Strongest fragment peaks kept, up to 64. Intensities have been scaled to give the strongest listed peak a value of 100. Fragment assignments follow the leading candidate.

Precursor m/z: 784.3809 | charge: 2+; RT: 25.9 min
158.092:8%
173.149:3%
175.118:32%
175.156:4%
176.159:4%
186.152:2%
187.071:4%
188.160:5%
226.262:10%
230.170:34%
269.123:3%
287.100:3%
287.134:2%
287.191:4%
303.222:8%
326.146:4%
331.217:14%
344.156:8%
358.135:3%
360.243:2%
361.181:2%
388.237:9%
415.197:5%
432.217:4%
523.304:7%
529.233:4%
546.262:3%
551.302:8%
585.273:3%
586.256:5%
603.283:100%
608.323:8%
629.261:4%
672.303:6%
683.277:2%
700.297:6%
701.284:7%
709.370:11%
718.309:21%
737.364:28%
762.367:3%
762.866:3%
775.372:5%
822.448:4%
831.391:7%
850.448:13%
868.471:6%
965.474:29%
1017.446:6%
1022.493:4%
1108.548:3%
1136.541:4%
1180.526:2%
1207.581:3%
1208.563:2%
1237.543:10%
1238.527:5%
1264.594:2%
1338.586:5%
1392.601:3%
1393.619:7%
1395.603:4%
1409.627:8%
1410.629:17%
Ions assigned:
175.12	y1 +R
361.18	y3 +GE
432.22	y4 +A
546.26	y5 +N
603.28	y6 +G
718.31	y7 +N[Deamidated]
831.39	y8 +L
1017.45	y10 +GE
1180.53	y11 +Y
1237.54	y12 +G
331.22	b1 +[TMT6plex]-T
388.24	b2 +G
551.30	b3 +Y
608.32	b4 +G
737.36	b5 +E
850.45	b6 +L
965.47	b7 +N[Deamidated]
1022.49	b8 +G
1136.54	b9 +N
1207.58	b10 +A
1264.59	b11 +G
158.09	y1-NH3
287.13	y2-NH3
344.16	y3-NH3
415.20	y4-NH3
529.23	y5-NH3
585.27	y6-H2O
586.26	y6-NH3
700.30	y7-H2O
701.28	y7-NH3
303.22	a1
360.24	a2
523.30	a3
709.37	a5
822.45	a6
1108.55	a9
775.37	precursor-H2O^2
187.07	internal-GE
287.10	internal-N[Deamidated]GN
358.14	internal-N[Deamidated]GNA
230.17	cleaved tag
First choice: [TMT6plex]-TGYGELN[Deamidated]GNAGER
Reliability: firm
Mods: a TMT 6/10/11-plex tag on the N-terminus and deamidation on N7 | Molecular formula: C62[13C]4H103N18[15N]O25 | Calculated mass: 1566.7477 Da | Backbone bonds with an ion: 12 of 12 | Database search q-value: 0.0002 | From protein: FMR1-interacting protein NUFIP2 (NUFIP2, Q7Z417) | Position in protein: 92-104 | Species: Homo sapiens | Neutral mass: 1566.747 Da | Residues whose order the peaks leave open: none

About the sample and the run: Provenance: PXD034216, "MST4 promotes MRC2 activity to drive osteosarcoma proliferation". Species: Homo sapiens. The sample: strain: SaOS-2; material: osteosarcoma cells; tmt mix: MST4 overexpression and empty vector control, three replicates each. The proteins had been digested by trypsin. Instrument: Orbitrap Fusion, HCD.